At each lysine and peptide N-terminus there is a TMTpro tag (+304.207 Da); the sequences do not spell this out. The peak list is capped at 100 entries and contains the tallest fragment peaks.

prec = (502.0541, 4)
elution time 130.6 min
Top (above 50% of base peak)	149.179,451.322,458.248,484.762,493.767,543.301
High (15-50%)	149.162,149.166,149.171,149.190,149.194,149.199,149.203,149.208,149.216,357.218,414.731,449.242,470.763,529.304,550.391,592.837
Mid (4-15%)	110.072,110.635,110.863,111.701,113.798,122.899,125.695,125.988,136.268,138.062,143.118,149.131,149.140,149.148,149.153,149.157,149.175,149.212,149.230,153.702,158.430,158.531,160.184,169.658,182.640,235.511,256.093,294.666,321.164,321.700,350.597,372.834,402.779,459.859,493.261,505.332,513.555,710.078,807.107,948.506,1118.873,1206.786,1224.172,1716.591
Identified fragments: 110.072 [imm(H)]; 321.700 [b3++]; 357.218 [b4++]; 414.731 [b5++]; 449.242 [b6-H2O++]; 451.322 [y1]; 458.248 [b6++]; 484.762 [b7-H2O++]; 493.767 [b7++]; 505.332 [b2]; 543.301 [b8++]; 550.391 [y2]; 592.837 [b9++]
Suggested sequence: LSHAN(deam)SAVVLSAVK
Posterior probability: 0.99
Theoretical neutral mass: 2004.1865 Da
Mass error: +0.4 ppm
Intensity explained: 44%
Backbone bonds with an ion: 10 of 13
Neutral mass: 2004.187 Da
Order not shown by the fragments: L1-S2, L10-A12

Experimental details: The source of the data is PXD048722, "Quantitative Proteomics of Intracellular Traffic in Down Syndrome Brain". The sample is from Mus musculus. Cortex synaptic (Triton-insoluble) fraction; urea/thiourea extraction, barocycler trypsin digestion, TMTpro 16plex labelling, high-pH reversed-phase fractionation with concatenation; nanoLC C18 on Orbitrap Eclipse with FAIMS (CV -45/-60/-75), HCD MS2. Sample details: strain: Ts65Dn x B6C3F1 offspring; material: cerebral cortex synaptic fraction; extract: Triton-insoluble synaptic fraction. Proteolytic enzyme: trypsin.